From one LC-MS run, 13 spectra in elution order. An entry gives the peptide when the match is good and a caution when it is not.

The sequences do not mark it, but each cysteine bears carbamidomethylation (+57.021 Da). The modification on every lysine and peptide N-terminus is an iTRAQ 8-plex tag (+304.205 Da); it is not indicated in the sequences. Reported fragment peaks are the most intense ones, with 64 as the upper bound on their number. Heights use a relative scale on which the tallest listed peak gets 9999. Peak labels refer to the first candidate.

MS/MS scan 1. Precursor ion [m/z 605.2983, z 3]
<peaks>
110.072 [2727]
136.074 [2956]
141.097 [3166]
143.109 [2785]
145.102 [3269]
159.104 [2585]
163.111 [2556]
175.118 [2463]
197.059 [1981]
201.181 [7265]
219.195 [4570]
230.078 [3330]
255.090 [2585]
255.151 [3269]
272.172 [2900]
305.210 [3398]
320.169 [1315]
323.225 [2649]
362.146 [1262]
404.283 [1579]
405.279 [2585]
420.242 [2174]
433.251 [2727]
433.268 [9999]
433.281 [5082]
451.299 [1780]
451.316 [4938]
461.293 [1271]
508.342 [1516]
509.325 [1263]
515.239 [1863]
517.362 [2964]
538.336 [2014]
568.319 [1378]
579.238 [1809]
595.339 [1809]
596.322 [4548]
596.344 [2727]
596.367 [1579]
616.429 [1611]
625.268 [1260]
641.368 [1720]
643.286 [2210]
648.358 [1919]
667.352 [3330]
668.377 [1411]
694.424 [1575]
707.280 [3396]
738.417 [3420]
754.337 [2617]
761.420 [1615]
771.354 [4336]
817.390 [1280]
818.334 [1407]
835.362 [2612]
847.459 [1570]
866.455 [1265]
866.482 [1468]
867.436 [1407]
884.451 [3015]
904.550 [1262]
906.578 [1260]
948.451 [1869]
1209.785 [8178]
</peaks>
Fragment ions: 433.268 [b_1]; 771.354 [y_6-64]; 738.417 [b_4]; 136.074 [imm. Y]; 272.172 [y_2]; 596.344 [b_2]; 835.362 [y_6]; 405.279 [a_1]; 175.118 [y_1]; 948.451 [y_7]; 515.239 [y_4-64]; 579.238 [y_4]; 818.334 [y_6-17]; 866.455 [b_5]
Proposed peptide: QYAAQLQQM[Oxidation]CPR (confidence 0.99)
Calculated monoisotopic mass: 1812.8918 Da

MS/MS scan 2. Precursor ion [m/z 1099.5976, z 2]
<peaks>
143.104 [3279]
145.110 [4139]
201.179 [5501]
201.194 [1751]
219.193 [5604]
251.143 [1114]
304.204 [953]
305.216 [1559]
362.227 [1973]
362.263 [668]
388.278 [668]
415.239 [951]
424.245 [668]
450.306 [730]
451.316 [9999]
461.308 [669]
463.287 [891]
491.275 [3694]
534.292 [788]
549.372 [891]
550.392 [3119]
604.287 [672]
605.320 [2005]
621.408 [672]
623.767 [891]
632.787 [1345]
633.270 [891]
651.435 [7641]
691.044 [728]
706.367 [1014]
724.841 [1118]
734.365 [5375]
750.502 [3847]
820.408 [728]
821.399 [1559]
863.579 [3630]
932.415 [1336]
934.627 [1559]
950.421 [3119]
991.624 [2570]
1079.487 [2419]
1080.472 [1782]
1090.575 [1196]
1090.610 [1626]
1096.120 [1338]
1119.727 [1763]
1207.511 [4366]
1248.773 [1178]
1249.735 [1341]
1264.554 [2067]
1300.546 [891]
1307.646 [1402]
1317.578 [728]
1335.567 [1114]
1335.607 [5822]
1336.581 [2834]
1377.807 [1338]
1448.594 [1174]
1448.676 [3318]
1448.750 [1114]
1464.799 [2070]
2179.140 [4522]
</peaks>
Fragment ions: 451.316 [y_1]; 651.435 [y_3]; 1335.607 [b_10]; 734.365 [b_4]; 750.502 [y_4]; 491.275 [b_2]; 863.579 [y_5]; 1448.676 [b_11]; 550.392 [y_2]; 950.421 [b_6]; 1079.487 [b_7]; 1464.799 [y_11]; 1264.554 [b_9]; 605.320 [b_3]; 362.227 [b_1]; 821.399 [b_5]; 934.627 [y_6]; 1377.807 [y_10]; 932.415 [b_6-18]; 1090.575 [p-18^2]; 706.367 [a_4]; 463.287 [a_2]; 1317.578 [b_10-18]
Proposed peptide: GENESEEQGAIVTVK (confidence 0.99)
Calculated monoisotopic mass: 2197.1688 Da

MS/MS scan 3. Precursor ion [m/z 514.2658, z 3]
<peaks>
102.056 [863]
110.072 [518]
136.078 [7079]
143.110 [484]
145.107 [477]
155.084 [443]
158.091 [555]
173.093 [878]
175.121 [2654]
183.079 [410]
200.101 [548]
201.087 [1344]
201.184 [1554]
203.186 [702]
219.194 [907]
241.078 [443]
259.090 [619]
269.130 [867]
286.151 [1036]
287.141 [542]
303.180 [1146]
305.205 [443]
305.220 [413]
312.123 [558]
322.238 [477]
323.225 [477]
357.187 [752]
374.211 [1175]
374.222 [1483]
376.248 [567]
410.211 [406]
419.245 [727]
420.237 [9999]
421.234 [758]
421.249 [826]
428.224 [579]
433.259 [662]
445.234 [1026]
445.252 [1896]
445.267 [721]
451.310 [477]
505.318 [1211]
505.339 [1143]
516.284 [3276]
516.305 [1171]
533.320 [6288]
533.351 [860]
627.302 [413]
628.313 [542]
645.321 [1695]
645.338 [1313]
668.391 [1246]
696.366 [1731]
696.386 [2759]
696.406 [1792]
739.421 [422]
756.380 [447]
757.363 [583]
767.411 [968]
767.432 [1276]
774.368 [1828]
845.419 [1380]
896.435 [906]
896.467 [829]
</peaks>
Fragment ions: 420.237 [b_1]; 136.078 [imm. Y]; 533.320 [b_2]; 516.284 [y_5]; 696.386 [b_3]; 175.121 [y_1]; 445.252 [y_4]; 774.368 [y_7]; 845.419 [y_8]; 201.087 [internal-AE]; 645.338 [y_6]; 767.432 [b_4]; 668.391 [a_3]; 374.211 [y_3]; 303.180 [y_2]; 286.151 [y_2-17]; 173.093 [internal-AE-28]; 102.056 [imm. E]; 896.467 [b_5]; 357.187 [y_3-17]; 757.363 [y_7-17]; 428.224 [y_4-17]; 158.091 [y_1-17]; 628.313 [y_6-17]
Proposed peptide: DLYAEEAAAQR (confidence 0.99)
Calculated monoisotopic mass: 1539.7836 Da

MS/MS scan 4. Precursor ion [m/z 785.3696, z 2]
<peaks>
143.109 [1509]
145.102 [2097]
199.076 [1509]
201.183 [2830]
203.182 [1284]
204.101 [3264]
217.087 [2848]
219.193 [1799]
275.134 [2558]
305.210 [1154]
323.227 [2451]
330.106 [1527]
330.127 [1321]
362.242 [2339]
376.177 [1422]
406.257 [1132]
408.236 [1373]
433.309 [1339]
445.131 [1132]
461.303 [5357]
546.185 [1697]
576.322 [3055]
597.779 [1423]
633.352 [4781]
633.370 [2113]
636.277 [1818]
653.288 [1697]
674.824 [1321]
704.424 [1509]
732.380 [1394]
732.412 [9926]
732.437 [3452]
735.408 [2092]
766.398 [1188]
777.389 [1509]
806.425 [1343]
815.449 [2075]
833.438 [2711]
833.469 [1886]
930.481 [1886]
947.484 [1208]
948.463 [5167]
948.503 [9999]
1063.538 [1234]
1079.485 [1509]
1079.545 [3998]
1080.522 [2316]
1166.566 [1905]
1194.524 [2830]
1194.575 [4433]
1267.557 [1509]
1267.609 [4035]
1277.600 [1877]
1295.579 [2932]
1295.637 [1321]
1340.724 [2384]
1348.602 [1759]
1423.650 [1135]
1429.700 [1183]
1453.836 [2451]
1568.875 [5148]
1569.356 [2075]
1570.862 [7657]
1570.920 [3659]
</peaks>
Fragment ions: 948.503 [b_7]; 732.412 [b_5]; 461.303 [b_2]; 633.352 [b_4]; 1194.575 [b_9]; 1079.545 [b_8]; 204.101 [y_3]; 576.322 [b_3]; 275.134 [y_4]; 815.449 [b_6-18]; 1166.566 [a_9]; 833.469 [b_6]; 930.481 [b_7-18]; 1277.600 [b_10-18]; 704.424 [a_5]; 376.177 [y_5]; 433.309 [a_2]; 1423.650 [b_12]
Proposed peptide: GVDGVTDMDTAGGA (confidence 0.99)
Calculated monoisotopic mass: 1568.7295 Da

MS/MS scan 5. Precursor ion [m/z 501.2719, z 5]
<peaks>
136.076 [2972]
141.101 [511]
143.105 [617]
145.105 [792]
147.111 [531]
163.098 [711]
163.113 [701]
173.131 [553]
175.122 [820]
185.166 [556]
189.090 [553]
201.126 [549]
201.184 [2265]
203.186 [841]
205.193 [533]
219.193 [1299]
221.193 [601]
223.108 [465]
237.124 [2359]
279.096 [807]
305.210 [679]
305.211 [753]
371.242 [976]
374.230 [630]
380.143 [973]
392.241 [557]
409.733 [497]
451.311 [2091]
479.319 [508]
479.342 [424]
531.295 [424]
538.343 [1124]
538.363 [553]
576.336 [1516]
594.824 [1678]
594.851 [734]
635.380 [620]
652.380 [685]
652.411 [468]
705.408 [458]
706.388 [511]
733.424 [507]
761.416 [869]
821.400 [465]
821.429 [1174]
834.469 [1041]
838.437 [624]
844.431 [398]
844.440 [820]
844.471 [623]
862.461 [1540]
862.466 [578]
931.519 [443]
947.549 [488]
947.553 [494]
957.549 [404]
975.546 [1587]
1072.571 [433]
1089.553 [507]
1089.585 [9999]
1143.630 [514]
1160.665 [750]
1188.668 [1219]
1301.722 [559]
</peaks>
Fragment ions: 1089.585 [b_7]; 136.076 [imm. Y]; 451.311 [y_1]; 594.824 [b_8^2]; 975.546 [b_6]; 576.336 [b_2]; 1188.668 [b_8]; 821.429 [y_5-17]; 538.343 [y_2]; 834.469 [a_5]; 380.143 [internal-TYD]; 761.416 [b_4]; 279.096 [internal-YD]; 1160.665 [a_8]; 652.380 [y_3]; 305.210 [intact tag]; 838.437 [y_5]; 844.471 [b_5-18]; 862.466 [b_5]; 1301.722 [b_9]; 706.388 [y_4-17]; 733.424 [a_4]; 947.549 [a_6]; 705.408 [y_4-18]; 1072.571 [b_7-17]; 957.549 [b_6-18]
Proposed peptide: RDGQTLNVLVTYDANSK (confidence 0.99)
Calculated monoisotopic mass: 2501.3699 Da

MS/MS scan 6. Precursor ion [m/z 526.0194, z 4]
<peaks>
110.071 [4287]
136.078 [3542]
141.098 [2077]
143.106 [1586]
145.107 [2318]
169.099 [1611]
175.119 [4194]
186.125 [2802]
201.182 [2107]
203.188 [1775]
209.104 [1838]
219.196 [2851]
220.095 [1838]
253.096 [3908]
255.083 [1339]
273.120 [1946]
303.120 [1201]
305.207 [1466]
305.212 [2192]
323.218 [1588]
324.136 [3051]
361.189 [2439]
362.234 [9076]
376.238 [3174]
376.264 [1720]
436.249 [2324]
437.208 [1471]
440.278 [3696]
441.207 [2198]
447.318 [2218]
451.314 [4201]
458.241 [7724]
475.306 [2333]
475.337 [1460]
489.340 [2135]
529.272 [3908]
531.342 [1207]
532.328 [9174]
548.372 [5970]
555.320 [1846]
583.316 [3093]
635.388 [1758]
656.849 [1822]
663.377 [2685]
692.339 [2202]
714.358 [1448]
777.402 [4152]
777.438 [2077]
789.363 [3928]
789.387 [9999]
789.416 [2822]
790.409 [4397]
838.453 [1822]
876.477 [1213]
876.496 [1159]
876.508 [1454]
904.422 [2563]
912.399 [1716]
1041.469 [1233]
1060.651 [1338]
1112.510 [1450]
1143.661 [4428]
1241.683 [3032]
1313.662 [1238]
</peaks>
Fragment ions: 789.387 [y_7]; 362.234 [b_1]; 458.241 [y_4]; 110.071 [imm. H]; 175.119 [y_1]; 529.272 [y_5]; 136.078 [imm. Y]; 663.377 [b_4]; 904.422 [y_8]; 361.189 [y_3]; 447.318 [a_2]; 692.339 [y_6]; 441.207 [y_4-17]; 305.212 [intact tag]; 777.438 [b_5]; 273.120 [y_2-17]; 656.849 [b_10^2]; 635.388 [a_4]; 1112.510 [y_10]; 1041.469 [y_9]; 876.496 [b_6]
Proposed peptide: GLGMNVIAHDPYAPADR (confidence 0.99)
Calculated monoisotopic mass: 2100.0729 Da

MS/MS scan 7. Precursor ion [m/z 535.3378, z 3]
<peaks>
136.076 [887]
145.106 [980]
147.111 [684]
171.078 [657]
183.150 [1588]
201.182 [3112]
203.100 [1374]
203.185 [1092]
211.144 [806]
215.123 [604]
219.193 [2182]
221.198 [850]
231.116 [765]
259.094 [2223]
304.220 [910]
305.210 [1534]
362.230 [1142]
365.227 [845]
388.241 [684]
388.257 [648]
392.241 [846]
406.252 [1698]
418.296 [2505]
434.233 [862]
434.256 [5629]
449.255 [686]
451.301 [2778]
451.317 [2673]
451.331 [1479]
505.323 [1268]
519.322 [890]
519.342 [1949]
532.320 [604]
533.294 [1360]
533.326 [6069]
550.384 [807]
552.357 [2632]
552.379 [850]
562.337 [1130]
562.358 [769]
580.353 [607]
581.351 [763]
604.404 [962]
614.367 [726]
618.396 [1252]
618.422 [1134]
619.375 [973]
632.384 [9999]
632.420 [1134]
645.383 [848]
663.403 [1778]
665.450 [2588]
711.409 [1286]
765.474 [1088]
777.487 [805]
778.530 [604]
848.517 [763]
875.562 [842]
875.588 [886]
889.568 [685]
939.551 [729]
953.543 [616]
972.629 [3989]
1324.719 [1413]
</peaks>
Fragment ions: 632.384 [b_3]; 533.326 [b_2]; 434.256 [b_1]; 972.629 [y_6]; 451.317 [y_1]; 552.357 [y_2]; 665.450 [y_3]; 305.210 [intact tag]; 505.323 [a_2]; 604.404 [a_3]; 875.588 [y_5]; 778.530 [y_4]
Proposed peptide: EVVPPILTK (confidence 0.99)
Calculated monoisotopic mass: 1603.0170 Da

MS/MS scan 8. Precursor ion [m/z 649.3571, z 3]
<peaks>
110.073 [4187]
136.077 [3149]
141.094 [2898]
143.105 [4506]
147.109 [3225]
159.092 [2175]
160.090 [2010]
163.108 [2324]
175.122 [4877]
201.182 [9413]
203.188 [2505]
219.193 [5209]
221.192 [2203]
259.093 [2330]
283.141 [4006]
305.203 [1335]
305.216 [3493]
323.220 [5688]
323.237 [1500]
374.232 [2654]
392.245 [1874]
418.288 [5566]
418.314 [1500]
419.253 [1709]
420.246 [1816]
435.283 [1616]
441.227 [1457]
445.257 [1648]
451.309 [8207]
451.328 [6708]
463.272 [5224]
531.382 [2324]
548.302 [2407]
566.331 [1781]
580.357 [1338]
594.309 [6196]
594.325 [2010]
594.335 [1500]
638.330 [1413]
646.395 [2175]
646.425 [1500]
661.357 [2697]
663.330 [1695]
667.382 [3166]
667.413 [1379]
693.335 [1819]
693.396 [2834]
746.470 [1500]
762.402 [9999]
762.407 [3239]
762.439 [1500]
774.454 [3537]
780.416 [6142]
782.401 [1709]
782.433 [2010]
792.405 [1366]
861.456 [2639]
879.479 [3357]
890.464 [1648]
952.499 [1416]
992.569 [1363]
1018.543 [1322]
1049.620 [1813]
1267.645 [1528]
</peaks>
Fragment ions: 418.288 [b_1]; 175.122 [y_1]; 774.454 [b_4]; 762.407 [y_6]; 661.357 [y_5]; 531.382 [b_2]; 646.395 [b_3]; 890.464 [y_7]; 1018.543 [y_8]
Proposed peptide: ILDQPGQQTIMLER (confidence 0.90)
Calculated monoisotopic mass: 1945.0610 Da

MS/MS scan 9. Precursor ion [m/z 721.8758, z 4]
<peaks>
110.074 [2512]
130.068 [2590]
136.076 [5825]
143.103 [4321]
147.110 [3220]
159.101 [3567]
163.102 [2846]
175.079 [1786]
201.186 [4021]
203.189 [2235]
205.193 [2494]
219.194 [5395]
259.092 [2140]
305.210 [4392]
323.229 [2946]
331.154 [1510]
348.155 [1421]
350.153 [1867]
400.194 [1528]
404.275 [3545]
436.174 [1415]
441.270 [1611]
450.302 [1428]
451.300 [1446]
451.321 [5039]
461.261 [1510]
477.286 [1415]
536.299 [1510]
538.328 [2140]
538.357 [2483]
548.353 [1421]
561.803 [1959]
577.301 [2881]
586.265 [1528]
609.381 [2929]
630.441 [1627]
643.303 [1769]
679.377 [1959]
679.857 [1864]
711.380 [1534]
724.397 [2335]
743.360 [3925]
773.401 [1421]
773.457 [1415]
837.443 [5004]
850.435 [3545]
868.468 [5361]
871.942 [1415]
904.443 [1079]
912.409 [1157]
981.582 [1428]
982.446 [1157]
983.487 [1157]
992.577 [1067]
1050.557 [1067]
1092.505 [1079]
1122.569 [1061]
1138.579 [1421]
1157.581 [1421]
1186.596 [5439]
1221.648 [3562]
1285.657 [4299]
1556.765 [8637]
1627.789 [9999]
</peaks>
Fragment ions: 1627.789 [b_13]; 1556.765 [b_12]; 136.076 [imm. Y]; 1186.596 [b_8]; 868.468 [y_6]; 451.321 [y_1]; 837.443 [b_5]; 305.210 [intact tag]; 1285.657 [b_9]; 743.360 [b_11^2]; 1221.648 [b_9-64]; 609.381 [y_3]; 110.074 [imm. H]; 538.357 [y_2]; 1138.579 [b_19^2]
Proposed peptide: GTNLM[Oxidation]PHDVAEAALYLGSDASK (confidence 0.90)
Calculated monoisotopic mass: 2883.4898 Da

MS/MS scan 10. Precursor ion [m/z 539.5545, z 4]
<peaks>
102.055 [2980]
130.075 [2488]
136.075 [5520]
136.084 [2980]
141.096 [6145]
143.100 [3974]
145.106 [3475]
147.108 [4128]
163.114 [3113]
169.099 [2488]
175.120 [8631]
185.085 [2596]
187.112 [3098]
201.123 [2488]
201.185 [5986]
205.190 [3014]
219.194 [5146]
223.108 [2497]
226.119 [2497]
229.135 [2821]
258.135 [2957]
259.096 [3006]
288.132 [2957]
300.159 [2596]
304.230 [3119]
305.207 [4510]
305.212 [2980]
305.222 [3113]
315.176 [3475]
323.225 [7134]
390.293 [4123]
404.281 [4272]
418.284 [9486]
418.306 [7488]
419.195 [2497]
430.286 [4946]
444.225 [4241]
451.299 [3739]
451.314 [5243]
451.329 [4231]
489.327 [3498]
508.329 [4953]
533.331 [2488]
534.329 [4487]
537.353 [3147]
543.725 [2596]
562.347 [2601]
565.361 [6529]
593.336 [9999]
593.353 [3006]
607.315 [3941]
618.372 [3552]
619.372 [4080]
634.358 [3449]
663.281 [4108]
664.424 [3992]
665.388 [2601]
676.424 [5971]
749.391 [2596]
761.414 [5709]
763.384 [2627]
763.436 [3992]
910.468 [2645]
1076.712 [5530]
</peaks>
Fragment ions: 565.361 [b_2]; 676.424 [y_3]; 451.314 [y_1]; 664.424 [b_3]; 102.055 [imm. E]; 305.212 [intact tag]; 562.347 [y_2-17]
Proposed peptide: IFVSNVSAEIDPQK (confidence 0.90)
Calculated monoisotopic mass: 2154.2146 Da

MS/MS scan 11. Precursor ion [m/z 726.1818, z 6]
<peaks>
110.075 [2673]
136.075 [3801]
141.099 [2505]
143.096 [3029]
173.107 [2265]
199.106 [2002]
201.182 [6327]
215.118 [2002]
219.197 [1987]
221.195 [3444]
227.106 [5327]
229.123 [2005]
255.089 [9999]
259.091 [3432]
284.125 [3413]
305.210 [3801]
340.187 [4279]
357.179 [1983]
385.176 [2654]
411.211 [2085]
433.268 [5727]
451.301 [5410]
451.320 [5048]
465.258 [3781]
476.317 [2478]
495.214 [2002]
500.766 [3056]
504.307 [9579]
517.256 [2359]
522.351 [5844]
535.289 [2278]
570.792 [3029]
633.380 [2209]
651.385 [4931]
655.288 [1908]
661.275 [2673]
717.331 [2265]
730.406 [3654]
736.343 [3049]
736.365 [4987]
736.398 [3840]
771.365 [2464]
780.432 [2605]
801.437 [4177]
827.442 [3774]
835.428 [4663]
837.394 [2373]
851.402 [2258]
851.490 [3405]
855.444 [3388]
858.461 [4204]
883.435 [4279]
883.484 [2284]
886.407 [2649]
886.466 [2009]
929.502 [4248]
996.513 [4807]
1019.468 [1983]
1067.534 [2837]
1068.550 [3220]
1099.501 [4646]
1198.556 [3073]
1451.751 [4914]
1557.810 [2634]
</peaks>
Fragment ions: 504.307 [b_2]; 522.351 [y_2]; 433.268 [b_1]; 451.320 [y_1]; 651.385 [y_3]; 835.428 [y_13^2]; 340.187 [internal-PEL]; 929.502 [b_7]; 858.461 [b_6]; 801.437 [b_5]; 305.210 [intact tag]; 730.406 [b_4]; 284.125 [internal-PGE]; 851.490 [y_5]; 1557.810 [b_14]; 780.432 [y_4]; 476.317 [a_2]; 633.380 [y_3-18]
Proposed peptide: QAPEAGAASAAAQEENDDDVPELVPGETFESAAEEAK (confidence 0.90)
Calculated monoisotopic mass: 4351.0713 Da

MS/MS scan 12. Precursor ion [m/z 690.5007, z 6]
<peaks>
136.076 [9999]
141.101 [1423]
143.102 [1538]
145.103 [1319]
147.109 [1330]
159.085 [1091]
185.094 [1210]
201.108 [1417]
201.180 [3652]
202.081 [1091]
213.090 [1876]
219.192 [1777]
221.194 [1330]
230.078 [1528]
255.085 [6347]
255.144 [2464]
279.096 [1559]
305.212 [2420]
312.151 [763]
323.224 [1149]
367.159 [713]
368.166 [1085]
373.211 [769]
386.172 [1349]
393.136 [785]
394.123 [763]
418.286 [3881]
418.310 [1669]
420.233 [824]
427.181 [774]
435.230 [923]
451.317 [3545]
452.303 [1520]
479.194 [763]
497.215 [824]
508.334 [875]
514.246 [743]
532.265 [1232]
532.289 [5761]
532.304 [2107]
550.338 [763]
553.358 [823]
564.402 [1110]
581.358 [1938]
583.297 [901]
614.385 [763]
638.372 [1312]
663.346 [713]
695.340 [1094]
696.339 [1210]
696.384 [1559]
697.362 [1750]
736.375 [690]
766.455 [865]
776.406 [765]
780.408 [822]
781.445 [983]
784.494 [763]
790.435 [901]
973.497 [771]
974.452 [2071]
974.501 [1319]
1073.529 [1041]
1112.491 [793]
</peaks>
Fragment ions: 136.076 [imm. Y]; 532.289 [y_4]; 418.286 [b_1]; 255.144 [y_2-17]; 305.212 [intact tag]; 974.452 [b_5]; 581.358 [b_2]; 696.384 [b_3]; 695.340 [y_5]; 202.081 [internal-GGS]; 1073.529 [b_6]; 435.230 [y_3]; 553.358 [a_2]; 780.408 [y_14-18^2]; 1112.491 [y_10]; 393.136 [internal-YND]; 427.181 [internal-PDVD]; 973.497 [y_18-17^2]; 312.151 [internal-PDV]; 394.123 [internal-DYD]
Proposed peptide: IYDYDVYNDLGNPDVDNSLARPVLGGSSEYPYPR (confidence 0.60)

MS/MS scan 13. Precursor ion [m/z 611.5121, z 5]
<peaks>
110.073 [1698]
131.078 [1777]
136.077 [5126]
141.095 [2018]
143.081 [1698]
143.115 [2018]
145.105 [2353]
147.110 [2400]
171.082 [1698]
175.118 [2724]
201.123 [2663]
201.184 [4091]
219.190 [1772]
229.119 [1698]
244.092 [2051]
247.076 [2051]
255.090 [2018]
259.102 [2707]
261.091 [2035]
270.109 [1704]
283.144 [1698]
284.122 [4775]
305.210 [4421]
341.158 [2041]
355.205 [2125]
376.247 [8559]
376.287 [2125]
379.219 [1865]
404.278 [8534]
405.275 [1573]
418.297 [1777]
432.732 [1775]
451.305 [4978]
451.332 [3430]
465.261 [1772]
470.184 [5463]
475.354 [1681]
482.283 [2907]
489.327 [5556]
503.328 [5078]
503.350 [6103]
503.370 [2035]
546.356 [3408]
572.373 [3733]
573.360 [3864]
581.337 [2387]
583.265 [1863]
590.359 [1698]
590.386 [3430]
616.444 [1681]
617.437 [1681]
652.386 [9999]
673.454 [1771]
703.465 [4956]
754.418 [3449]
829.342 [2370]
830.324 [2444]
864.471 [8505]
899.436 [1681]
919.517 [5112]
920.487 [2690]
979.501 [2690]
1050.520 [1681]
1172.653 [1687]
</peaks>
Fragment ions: 652.386 [y_6]; 376.247 [b_1]; 864.471 [y_8]; 489.327 [b_2]; 470.184 [internal-PGEGE]; 703.465 [b_4]; 284.122 [internal-PGE]; 305.210 [intact tag]; 572.373 [b_3-18]; 590.386 [b_3]; 482.283 [y_4]; 175.118 [y_1]; 979.501 [y_9]; 244.092 [internal-GEG]; 432.732 [y_8^2]; 465.261 [y_4-17]; 110.073 [imm. H]; 1172.653 [b_9]; 1050.520 [y_10]
Proposed peptide: AITLPGEGEIMDLMEVADPDAVHAVR (confidence 0.90)
Calculated monoisotopic mass: 3052.5516 Da

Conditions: The biological source of the sample is Arachis hypogaea. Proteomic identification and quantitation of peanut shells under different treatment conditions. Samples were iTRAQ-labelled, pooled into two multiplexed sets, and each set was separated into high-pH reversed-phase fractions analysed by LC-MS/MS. Sample details: run type: fraction series; material: shell; extract: high-pH reversed-phase peptide fraction; itraq channels: mixed treatment conditions. The peptides come from proteins digested with trypsin. MS used: TripleTOF 5600.